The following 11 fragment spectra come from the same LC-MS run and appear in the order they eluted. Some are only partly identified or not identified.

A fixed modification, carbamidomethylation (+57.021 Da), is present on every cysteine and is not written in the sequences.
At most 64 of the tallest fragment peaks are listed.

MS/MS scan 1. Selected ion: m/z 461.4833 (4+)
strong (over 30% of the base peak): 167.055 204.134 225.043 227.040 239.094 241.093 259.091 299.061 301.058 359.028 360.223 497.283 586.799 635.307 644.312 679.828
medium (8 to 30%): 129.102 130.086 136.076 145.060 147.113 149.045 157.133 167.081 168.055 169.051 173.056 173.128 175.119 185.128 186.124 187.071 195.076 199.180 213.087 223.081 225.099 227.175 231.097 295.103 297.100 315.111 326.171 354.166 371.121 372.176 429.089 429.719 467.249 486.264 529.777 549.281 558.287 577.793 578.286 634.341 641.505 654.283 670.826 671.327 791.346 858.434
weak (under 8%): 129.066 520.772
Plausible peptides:
  EEILAN(+0.98)GGSLSHHHGVGK - secure, 99%
Peak identities:
mz,ion
147.113,y1
204.134,y2
360.223,y4
497.283,y5
634.341,y6
858.434,y8
429.719,y8^2
486.264,y9^2
529.777,y10^2
558.287,y11^2
586.799,y12^2
644.312,y13^2
679.828,y14^2
259.091,b2
372.176,b3
671.327,b6
129.102,y1-H2O
130.086,y1-NH3
186.124,y2-H2O
520.772,y10-H2O^2
549.281,y11-H2O^2
577.793,y12-H2O^2
578.286,y12-NH3^2
635.307,y13-H2O^2
670.826,y14-H2O^2
354.166,b3-H2O
467.249,b4-H2O
231.097,a2
145.060,internal-GS
157.133,internal-LA-CO
173.056,internal-N(+0.98)G
185.128,internal-LA
187.071,internal-AN(+0.98)
199.180,internal-IL-CO
225.099,internal-SH
227.175,internal-IL

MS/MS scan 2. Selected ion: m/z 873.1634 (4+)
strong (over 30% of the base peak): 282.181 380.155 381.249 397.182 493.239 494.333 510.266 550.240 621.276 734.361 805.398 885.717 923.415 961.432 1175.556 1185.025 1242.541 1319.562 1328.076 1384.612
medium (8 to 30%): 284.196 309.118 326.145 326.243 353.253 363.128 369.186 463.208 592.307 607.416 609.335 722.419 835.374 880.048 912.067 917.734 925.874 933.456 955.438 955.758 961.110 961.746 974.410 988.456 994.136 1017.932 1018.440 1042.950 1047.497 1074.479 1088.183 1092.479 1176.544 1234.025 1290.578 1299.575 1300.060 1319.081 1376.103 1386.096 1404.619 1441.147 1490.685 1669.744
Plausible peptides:
  NNPAIVIIGNN(+0.98)GQVHYDHQNDGANQALASCQR - probable, 95%
Peak identities:
mz,ion
463.208,y3
550.240,y4
621.276,y5
734.361,y6
805.398,y7
933.456,y8
1047.497,y9
1175.556,y11
1290.578,y12
1404.619,y13
1669.744,y15
835.374,y15^2
1042.950,y18^2
1092.479,y19^2
1185.025,y21^2
1242.541,y22^2
1328.076,y24^2
885.717,y24^3
1384.612,y25^2
923.415,y25^3
1441.147,y26^2
961.110,y26^3
1490.685,y27^2
994.136,y27^3
326.145,b3
397.182,b4
510.266,b5
609.335,b6
722.419,b7
1234.025,y22-NH3^2
1319.562,y24-NH3^2
1376.103,y25-NH3^2
309.118,b3-NH3
380.155,b4-NH3
493.239,b5-NH3
592.307,b6-NH3
369.186,a4
282.181,internal-PAI
284.196,internal-AIV
326.243,internal-IVI
381.249,internal-PAIV
494.333,internal-PAIVI
607.416,internal-PAIVII

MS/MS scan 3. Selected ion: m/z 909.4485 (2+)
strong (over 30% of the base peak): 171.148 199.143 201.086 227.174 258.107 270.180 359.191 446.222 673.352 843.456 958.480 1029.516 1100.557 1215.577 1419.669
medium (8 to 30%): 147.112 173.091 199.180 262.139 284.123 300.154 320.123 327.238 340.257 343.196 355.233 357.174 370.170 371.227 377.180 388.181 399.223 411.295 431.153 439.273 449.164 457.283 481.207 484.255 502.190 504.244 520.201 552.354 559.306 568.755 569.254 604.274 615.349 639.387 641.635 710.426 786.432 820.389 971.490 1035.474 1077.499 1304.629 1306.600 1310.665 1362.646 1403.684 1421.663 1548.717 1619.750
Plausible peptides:
  VVAEGFDAAN(+0.98)GINISPDK - secure, 99%
Peak identities:
mz,ion
147.112,y1
262.139,y2
359.191,y3
446.222,y4
559.306,y5
673.352,y6
786.432,y7
843.456,y8
958.480,y9
1029.516,y10
1100.557,y11
1215.577,y12
1362.646,y13
1419.669,y14
1548.717,y15
1619.750,y16
199.143,b2
270.180,b3
399.223,b4
171.148,a2
371.227,a4
173.091,internal-AE-CO
201.086,internal-AE
258.107,internal-AEG
300.154,internal-VAE
320.123,internal-GFD
357.174,internal-VAEG
449.164,internal-EGFD

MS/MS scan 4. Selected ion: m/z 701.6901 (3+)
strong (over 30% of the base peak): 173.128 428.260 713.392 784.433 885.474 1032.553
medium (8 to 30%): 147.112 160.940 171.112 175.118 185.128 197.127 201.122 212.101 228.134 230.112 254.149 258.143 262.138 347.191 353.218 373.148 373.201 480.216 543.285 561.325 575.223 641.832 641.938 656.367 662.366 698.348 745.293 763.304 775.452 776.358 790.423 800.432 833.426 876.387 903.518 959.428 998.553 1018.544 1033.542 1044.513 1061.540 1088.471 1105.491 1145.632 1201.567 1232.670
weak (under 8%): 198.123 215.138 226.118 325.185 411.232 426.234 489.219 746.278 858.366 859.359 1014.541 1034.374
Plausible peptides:
  (+43.01)-KACGDSTLTQITAGLDPVGR - favoured, 75%
  K(+43.01)ACGDSTLTQITAGLDPVGR - outside chance, 10%
The site of the modification is ambiguous.
Peak identities, assuming the first:
mz,ion
175.118,y1
428.260,y4
543.285,y5
656.367,y6
713.392,y7
784.433,y8
885.474,y9
998.553,y10
575.223,b5
763.304,b7
876.387,b8
489.219,b9^2
1105.491,b10
411.232,y4-NH3
662.366,y13-NH3^2
226.118,b2-NH3
745.293,b7-H2O
746.278,b7-NH3
373.148,b7-H2O^2
858.366,b8-H2O
859.359,b8-NH3
959.428,b9-H2O
480.216,b9-H2O^2
1088.471,b10-NH3
171.112,internal-GL
197.127,internal-PV
212.101,internal-TQ-H2O
215.138,internal-TL
230.112,internal-TQ
254.149,internal-PVG

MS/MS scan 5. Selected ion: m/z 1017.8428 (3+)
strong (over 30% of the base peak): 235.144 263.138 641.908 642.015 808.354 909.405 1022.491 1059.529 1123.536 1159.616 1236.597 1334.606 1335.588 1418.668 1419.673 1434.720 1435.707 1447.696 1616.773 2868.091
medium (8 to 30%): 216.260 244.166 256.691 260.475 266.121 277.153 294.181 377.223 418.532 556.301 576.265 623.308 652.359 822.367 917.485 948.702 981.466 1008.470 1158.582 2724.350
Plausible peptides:
  VYIYLQHP(+15.99)AGMEPTPTLTLTGQDEFGR with an M+1 precursor - favoured, 65%
  VYIYLQHPAGM(+15.99)EPTPTLTLTGQDEFGR with an M+1 precursor - outside chance, 25%
The site of the modification is ambiguous.
Peak identities, assuming the first:
mz,ion
808.354,y7
909.405,y8
1022.491,y9
1123.536,y10
1434.720,y13
263.138,b2
652.359,b5
917.485,b7
1158.582,b10
1418.668,b12
1616.773,b14
235.144,a2
266.121,internal-QH
277.153,internal-YI
1419.673,b12+i

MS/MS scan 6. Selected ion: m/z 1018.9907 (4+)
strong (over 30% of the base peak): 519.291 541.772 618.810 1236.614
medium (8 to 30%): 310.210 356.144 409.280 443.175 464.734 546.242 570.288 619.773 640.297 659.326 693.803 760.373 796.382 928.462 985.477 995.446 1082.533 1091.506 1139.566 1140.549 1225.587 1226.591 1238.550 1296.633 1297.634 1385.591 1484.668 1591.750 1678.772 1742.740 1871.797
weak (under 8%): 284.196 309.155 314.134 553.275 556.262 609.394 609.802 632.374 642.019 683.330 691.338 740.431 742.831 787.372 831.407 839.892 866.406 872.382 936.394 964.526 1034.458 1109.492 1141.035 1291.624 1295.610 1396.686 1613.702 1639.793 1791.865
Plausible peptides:
  SGAHSLSPEENEFVEEEPVLVLSPEEPGPGPATINCPR with an M+2 precursor - secure, 99%
Peak identities:
mz,ion
546.242,y4
659.326,y5
760.373,y6
831.407,y7
928.462,y8
464.734,y8^2
985.477,y9
1082.533,y10
541.772,y10^2
1139.566,y11
570.288,y11^2
1236.614,y12
618.810,y12^2
683.330,y13^2
1591.750,y15
796.382,y15^2
1678.772,y16
839.892,y16^2
1791.865,y17
553.275,b6
640.297,b7
866.406,b9
995.446,b10
1109.492,b11
1238.550,b12
619.773,b12^2
1385.591,b13
1484.668,b14
742.831,b14^2
1613.702,b15
1742.740,b16
1871.797,b17
936.394,b17^2
1034.458,b19^2
1140.549,b21^2
609.802,y12-H2O^2
787.372,y15-H2O^2
309.155,internal-PGPG
310.210,internal-PVL
314.134,internal-SPE
356.144,internal-PEE
409.280,internal-PVLV
443.175,internal-SPEE
609.394,internal-PVLVLS

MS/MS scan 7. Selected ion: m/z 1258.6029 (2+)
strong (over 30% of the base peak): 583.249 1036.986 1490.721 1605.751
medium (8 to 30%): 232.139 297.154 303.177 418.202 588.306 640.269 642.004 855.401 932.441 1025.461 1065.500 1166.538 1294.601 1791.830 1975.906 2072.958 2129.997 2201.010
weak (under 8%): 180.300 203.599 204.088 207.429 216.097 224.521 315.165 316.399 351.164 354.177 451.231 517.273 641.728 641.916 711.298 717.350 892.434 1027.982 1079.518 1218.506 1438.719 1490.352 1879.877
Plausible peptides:
  GASVAGPPSWDPVQSFSQEAVDAGR with an M+1 precursor - secure, 99%
Peak identities:
mz,ion
232.139,y2
303.177,y3
418.202,y4
517.273,y5
588.306,y6
717.350,y7
932.441,y9
1079.518,y10
1166.538,y11
1294.601,y12
1490.721,y14
1605.751,y15
1791.830,y16
1975.906,y18
2072.958,y19
1036.986,y19^2
2129.997,y20
1065.500,y20^2
2201.010,y21
216.097,b3
315.165,b4
1025.461,b11
1027.982,y19-H2O^2
297.154,b4-H2O
892.434,b10-H2O
583.249,internal-PPSWD

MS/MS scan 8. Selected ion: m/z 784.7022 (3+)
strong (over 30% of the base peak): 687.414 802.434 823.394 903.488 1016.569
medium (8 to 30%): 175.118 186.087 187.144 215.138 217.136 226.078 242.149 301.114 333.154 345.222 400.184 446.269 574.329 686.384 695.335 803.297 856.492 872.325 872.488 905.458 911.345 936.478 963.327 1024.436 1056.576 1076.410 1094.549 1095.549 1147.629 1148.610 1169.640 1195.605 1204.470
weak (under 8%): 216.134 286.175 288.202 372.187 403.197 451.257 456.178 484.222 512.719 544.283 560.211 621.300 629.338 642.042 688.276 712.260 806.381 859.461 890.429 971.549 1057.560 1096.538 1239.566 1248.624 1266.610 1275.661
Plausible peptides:
  AGGDVCQDCIQMITDIQTAVR with an M+1 precursor - secure, 99%
Peak identities:
mz,ion
175.118,y1
345.222,y3
446.269,y4
574.329,y5
687.414,y6
802.434,y7
903.488,y8
1016.569,y9
1275.661,y11
186.087,b3
301.114,b4
400.184,b5
560.211,b6
688.276,b7
803.297,b8
963.327,b9
1076.410,b10
1204.470,b11
629.338,y11-H2O^2
372.187,a5
187.144,internal-IT-CO
215.138,internal-IT
242.149,internal-IQ

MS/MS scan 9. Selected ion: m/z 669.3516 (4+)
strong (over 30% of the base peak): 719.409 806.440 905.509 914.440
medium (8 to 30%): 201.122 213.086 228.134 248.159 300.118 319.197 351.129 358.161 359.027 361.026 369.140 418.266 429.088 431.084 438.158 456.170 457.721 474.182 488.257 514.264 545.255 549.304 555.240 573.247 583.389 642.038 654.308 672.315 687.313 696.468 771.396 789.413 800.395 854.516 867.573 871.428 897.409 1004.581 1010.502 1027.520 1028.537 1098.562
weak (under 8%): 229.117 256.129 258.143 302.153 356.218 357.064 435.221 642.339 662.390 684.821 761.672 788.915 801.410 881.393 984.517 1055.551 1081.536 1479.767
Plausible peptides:
  TGPMK(+43.01)EINLAPDSSSVVVSGLMVATK - favoured, 70%
  (+43.01)-TGPMKEINLAPDSSSVVVSGLMVATK - outside chance, 10%
The site of the modification is ambiguous.
Peak identities, assuming the first:
mz,ion
248.159,y2
319.197,y3
418.266,y4
549.304,y5
662.390,y6
719.409,y7
806.440,y8
905.509,y9
1004.581,y10
1479.767,y15
788.915,y16^2
256.129,b3
687.313,b6
800.395,b7
914.440,b8
457.721,b8^2
1027.520,b9
514.264,b9^2
1098.562,b10
201.122,y4-NH3^2
789.413,y8-NH3
897.409,b8-NH3
1010.502,b9-NH3
1081.536,b10-NH3
228.134,a3
213.086,internal-PD
258.143,internal-SGL
300.118,internal-PDS
302.153,internal-GLM
474.182,internal-PDSSS
573.247,internal-PDSSSV

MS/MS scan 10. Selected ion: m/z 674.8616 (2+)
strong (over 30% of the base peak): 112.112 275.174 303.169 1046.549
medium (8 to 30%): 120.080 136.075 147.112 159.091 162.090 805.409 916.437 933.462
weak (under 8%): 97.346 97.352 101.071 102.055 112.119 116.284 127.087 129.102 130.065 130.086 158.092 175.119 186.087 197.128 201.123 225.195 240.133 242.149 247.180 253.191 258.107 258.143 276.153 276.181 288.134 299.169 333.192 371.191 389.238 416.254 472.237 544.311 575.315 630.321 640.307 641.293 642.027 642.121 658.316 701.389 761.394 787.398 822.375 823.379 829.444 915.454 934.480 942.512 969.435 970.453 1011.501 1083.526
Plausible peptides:
  (+26.02)-YLLQETWLEK - probable, 85%
Peak identities:
mz,ion
147.112,y1
276.153,y2
389.238,y3
575.315,y4
805.409,y6
933.462,y7
1046.549,y8
303.169,b2
416.254,b3
544.311,b4
129.102,y1-H2O
130.086,y1-NH3
258.143,y2-H2O
787.398,y6-H2O
915.454,y7-H2O
916.437,y7-NH3
162.090,a1
275.174,a2
242.149,internal-LQ
258.107,internal-QE
288.134,internal-TW
371.191,internal-LQE
472.237,internal-LQET
101.071,Q immonium
102.055,E immonium
136.075,Y immonium
159.091,W immonium

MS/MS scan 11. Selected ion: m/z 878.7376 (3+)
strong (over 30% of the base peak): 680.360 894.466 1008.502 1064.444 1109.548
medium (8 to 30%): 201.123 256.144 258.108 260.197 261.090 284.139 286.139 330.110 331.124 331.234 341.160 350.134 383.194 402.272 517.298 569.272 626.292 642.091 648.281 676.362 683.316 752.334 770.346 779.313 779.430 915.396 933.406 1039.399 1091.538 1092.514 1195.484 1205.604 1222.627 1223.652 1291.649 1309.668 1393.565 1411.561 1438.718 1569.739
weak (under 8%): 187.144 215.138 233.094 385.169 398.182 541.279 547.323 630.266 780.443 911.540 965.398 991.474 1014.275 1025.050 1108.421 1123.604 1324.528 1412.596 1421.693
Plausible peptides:
  VADPWGGSYMMESLTNDVYDAALK with an M+1 precursor - secure, 99%
Peak identities:
mz,ion
260.197,y2
331.234,y3
402.272,y4
517.298,y5
680.360,y6
779.430,y7
894.466,y8
1008.502,y9
1109.548,y10
1222.627,y11
1309.668,y12
1438.718,y13
1569.739,y14
286.139,b3
383.194,b4
569.272,b5
626.292,b6
683.316,b7
770.346,b8
933.406,b9
1064.444,b10
1195.484,b11
1324.528,b12
1411.561,b13
991.474,y9-NH3
1091.538,y10-H2O
1092.514,y10-NH3
1205.604,y11-NH3
1291.649,y12-H2O
1421.693,y13-NH3
752.334,b8-H2O
915.396,b9-H2O
1393.565,b13-H2O
541.279,a5
187.144,internal-LT-CO
201.123,internal-SL
215.138,internal-LT
233.094,internal-ME-CO
256.144,internal-PW-CO
258.108,internal-DAA
261.090,internal-ME
284.139,internal-PW
331.124,internal-TND
341.160,internal-PWG
350.134,internal-YDA
398.182,internal-PWGG
648.281,internal-PWGGSY

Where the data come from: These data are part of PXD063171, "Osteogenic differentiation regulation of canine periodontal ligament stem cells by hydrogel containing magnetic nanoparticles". The origin of the sample is Canis lupus lupus. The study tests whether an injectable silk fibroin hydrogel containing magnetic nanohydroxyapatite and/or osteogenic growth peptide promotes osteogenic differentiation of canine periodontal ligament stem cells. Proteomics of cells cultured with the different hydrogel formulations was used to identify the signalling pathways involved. Sample details: material: periodontal ligament stem cells. Protease used: trypsin. Instrument used: Q Exactive.